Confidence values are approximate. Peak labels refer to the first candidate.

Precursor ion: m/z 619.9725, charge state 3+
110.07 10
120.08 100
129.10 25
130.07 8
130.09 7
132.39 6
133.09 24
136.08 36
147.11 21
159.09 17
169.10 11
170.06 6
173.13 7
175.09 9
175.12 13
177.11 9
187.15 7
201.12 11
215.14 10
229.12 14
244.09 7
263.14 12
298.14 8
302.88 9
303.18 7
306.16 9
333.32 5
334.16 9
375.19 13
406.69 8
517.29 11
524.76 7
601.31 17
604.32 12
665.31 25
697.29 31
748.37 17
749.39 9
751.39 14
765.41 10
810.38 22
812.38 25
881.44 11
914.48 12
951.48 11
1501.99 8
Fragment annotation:
175.12  y1 +R
517.29  y4 +GVW
604.32  y5 +S
751.39  y6 +F
951.48  y8 +AE
524.76  y9^2 +P
697.29  b5
810.38  b6 +I
169.10  int. PA
201.12  int. DI-28
229.12  int. DI
298.14  int. PAE
120.08  imm(F)
136.08  imm(Y)
159.09  imm(W)
ID: YRDFDIPAEFSGVWR
Estimated confidence: almost certain
PTMs: none | Elemental formula: C87H120N22O24 | Calculated monoisotopic mass: 1856.8846 Da | Intensity explained: 47% | Bond coverage: 7 of 14 | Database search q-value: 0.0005 | From protein: Chloride intracellular channel protein 2 (CLIC2, O15247) | Protein positions: 200-214 | Precursor neutral mass: 1856.896 Da | Order taken from the database: Y1-D5, A8-E9, G12-W14

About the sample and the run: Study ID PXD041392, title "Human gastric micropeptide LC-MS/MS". Taxon: Homo sapiens. Protease used: trypsin. MS/MS acquired on Orbitrap Fusion Lumos.